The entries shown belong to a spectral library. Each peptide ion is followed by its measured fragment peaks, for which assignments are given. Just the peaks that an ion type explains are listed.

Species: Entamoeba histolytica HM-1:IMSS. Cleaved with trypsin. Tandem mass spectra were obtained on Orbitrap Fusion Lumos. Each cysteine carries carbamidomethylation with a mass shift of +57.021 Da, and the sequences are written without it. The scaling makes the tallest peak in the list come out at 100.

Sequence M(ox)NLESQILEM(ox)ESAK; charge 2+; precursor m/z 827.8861
262.086  100 = b2
375.170  69 = b3
823.386  43 = y7
1151.561  40 = y10
1087.563  32 = y10-CH4SO
1280.604  32 = y11
1216.606  28 = y11-CH4SO
710.302  25 = y6
936.470  22 = y8
759.387  21 = y7-CH4SO
581.260  20 = y5
358.143  18 = b3-NH3
198.087  17 = b2-CH4SO
311.172  16 = b3-CH4SO
504.212  15 = b4
245.059  15 = b2-NH3
872.472  15 = y8-CH4SO
305.182  14 = y3
646.304  13 = y6-CH4SO
517.262  11 = y5-CH4SO
1329.689  11 = y12-CH4SO
1064.530  10 = y9
1393.689  9 = y12
434.226  8 = y4
1047.505  8 = y9-NH3
1262.592  8 = y11-H2O
487.185  7 = b4-NH3
1000.534  7 = y9-CH4SO
440.214  7 = b4-CH4SO
218.150  6 = y2
347.173  6 = a3
1133.548  6 = y10-H2O
357.156  5 = b3-H2O
216.098  5 = int. SQ
200.139  5 = y2-H2O
243.134  5 = int. LE
277.085  4 = int. EM(ox)
719.296  4 = b6
591.244  4 = b5
1046.524  4 = y9-H2O
329.183  4 = int. SQI
228.135  4 = int. NL
476.215  4 = a4
Confidence in the match: secure, 99%

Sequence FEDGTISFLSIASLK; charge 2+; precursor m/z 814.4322
965.565  100 = y9
249.123  81 = a2
1078.649  45 = y10
1351.746  41 = y13
277.118  40 = b2
878.533  28 = y8
618.382  27 = y6
418.266  23 = y4
731.467  21 = y7
347.229  20 = y3
532.204  18 = b5-H2O
392.145  18 = b3
1236.719  16 = y12
274.103  14 = int. DGT
256.093  14 = int. DGT-H2O
245.077  12 = int. ED
1179.696  12 = y11
550.213  10 = b5
215.139  9 = int. TI
531.351  9 = y5
201.124  8 = int. IS
1333.732  7 = y13-H2O
260.197  7 = y2
173.129  6 = int. IS-CO
348.192  6 = int. ISF
645.289  5 = b6-H2O
522.219  5 = a5
947.557  4 = y9-H2O
449.168  4 = b4
187.144  4 = int. TI-CO
Confidence in the match: secure, 99%

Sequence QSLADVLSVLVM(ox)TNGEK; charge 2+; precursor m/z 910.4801
1093.554  100 = y10
907.455  82 = y8
1206.640  80 = y11
498.219  80 = b5-NH3
1029.557  68 = y10-CH4SO
1142.641  65 = y11-CH4SO
695.302  53 = y6
216.098  46 = b2
329.182  44 = b3
497.235  41 = b5-H2O
383.192  40 = b4-NH3
597.289  40 = b6-NH3
794.371  39 = y7
311.171  38 = b3-H2O
1420.740  33 = y13
548.268  33 = y5
843.457  32 = y8-CH4SO
1006.524  30 = y9
1491.778  30 = y14
631.303  30 = y6-CH4SO
198.087  28 = b2-H2O
312.155  27 = b3-NH3
1305.708  27 = y12
596.304  26 = b6-H2O
730.373  25 = y7-CH4SO
300.156  24 = int. LAD
942.521  24 = y9-CH4SO
515.247  23 = b5
901.475  21 = prec-H2O++
1356.739  21 = y13-CH4SO
1241.710  20 = y12-CH4SO
201.124  19 = int. SL
1427.779  18 = y14-CH4SO
387.188  16 = int. SLAD
188.103  16 = a2
614.319  16 = b6
382.208  15 = b4-H2O
709.389  14 = b7-H2O
447.221  14 = y4
400.220  14 = b4
286.140  12 = int. ADV
333.177  11 = y3
173.129  11 = int. SL-CO
199.072  10 = b2-NH3
895.487  10 = b9-H2O
1008.568  10 = b10-H2O
1075.546  9 = y10-H2O
1604.855  9 = y15
796.423  9 = b8-H2O
300.192  8 = int. VLS
399.225  8 = int. LADV
727.396  7 = b7
710.377  7 = b7-NH3
Confidence in the match: secure, 99%

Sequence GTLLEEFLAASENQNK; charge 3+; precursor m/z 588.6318
719.331  100 = y6
861.405  99 = y8
790.368  92 = y7
254.150  57 = b3-H2O
503.257  41 = y4
261.157  31 = y2
632.293  28 = y5
772.383  26 = b7-H2O
243.133  24 = int. LE
159.076  24 = b2
215.139  21 = int. TL
259.093  21 = int. EE
243.109  18 = int. NQ
406.161  18 = int. EEF
199.180  18 = int. LL-CO
372.189  17 = y3-NH3
974.487  17 = y9
272.159  16 = b3
643.333  15 = b6
844.384  14 = y8-NH3
389.215  13 = y3
227.176  13 = int. LL
843.398  13 = y8-H2O
625.317  13 = b6-H2O
217.082  11 = int. SE
388.151  10 = int. EEF-H2O
702.306  10 = y6-NH3
614.291  10 = y5-H2O
486.232  9 = y4-NH3
885.471  9 = b8-H2O
187.144  9 = int. TL-CO
1121.558  8 = y10
249.123  8 = int. EF-CO
496.276  8 = b5-H2O
277.118  8 = int. EF
773.342  8 = y7-NH3
519.247  8 = int. LEEF
185.129  8 = int. LA
231.098  7 = int. EE-CO
903.476  7 = b8
485.262  6 = int. LLEE
241.082  6 = int. EE-H2O
385.246  6 = b4
422.199  6 = y8-H2O++
390.204  6 = int. EFL
701.320  6 = y6-H2O
356.218  6 = int. LLE
Confidence in the match: secure, 99%

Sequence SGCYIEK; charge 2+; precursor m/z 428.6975
136.076  100 = Imm-Y
133.043  98 = Imm-C(cam)
117.066  77 = a2
147.113  77 = y1
258.145  73 = y2-H2O
552.302  72 = y4
769.354  70 = y6
145.061  67 = b2
129.102  63 = y1-H2O
276.155  59 = y2
712.331  52 = y5
130.086  48 = y1-NH3
389.239  41 = y3
305.091  39 = b3
381.122  29 = int. GCY
102.055  19 = Imm-E
356.671  18 = y5++
437.186  14 = int. CYI
Confidence in the match: secure, 99%

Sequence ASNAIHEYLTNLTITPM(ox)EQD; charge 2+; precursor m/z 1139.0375
635.234  100 = y5
736.282  39 = y6
245.096  33 = int. PM(ox)
571.236  28 = y5-CH4SO
886.405  27 = b8
999.487  25 = b9
1327.663  25 = b12
723.341  25 = b7
502.198  22 = int. PM(ox)EQ
1410.698  22 = b13-H2O
1523.792  20 = b14-H2O
1624.835  18 = b15-H2O
374.139  17 = int. PM(ox)E
672.285  17 = y6-CH4SO
594.301  16 = b6
1643.840  15 = b15 isotope
1428.713  15 = b13
1642.850  14 = b15
1214.575  12 = b11
475.186  11 = int. TPM(ox)E
849.359  11 = y7
1100.535  10 = b10
1542.799  10 = b14 isotope
538.183  9 = y4
245.077  9 = y2-NH3
262.104  9 = y2
240.098  9 = int. EQ-H2O
1541.791  8 = b14
1082.525  8 = b10-H2O
1196.569  7 = b11-H2O
617.223  7 = y5-H2O
405.146  6 = int. M(ox)EQ
215.139  6 = int. LT
244.093  5 = y2-H2O
858.413  5 = a8
258.109  5 = int. EQ
566.302  4 = a6
Confidence in the match: secure, 99%